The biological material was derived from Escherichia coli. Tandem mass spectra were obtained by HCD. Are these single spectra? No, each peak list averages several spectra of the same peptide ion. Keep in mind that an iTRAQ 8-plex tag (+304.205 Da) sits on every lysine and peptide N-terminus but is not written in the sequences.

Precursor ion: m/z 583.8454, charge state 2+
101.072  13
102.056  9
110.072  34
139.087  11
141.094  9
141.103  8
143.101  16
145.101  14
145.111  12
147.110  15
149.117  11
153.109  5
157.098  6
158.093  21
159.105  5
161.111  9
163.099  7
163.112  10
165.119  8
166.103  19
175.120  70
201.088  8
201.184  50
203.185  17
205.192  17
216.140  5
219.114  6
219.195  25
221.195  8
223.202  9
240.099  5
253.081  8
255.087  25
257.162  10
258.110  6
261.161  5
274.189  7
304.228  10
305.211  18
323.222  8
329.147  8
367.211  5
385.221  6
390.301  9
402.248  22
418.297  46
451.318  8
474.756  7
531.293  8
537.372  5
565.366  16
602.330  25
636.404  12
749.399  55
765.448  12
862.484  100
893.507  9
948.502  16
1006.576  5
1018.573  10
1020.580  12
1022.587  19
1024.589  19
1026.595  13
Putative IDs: {"LFAEQVR": 0.99}
Calculated monoisotopic mass: 1165.6762 Da
Backbone bonds with an ion: 6 of 6
Protein match: Pyruvate dehydrogenase E1 component (aceE, P0AFG8)
Ion assignments: {"175.120": "y1", "749.399": "y6", "418.297": "b1", "602.330": "y5", "402.248": "y3", "158.093": "y1-NH3", "305.211": "tag ion", "565.366": "b2", "101.072": "immonium Q", "765.448": "b4", "636.404": "b3", "257.162": "y2-NH3", "102.056": "immonium E", "390.301": "a1", "893.507": "b5", "531.293": "y4", "329.147": "int AEQ", "274.189": "y2", "385.221": "y3-NH3", "537.372": "a2"}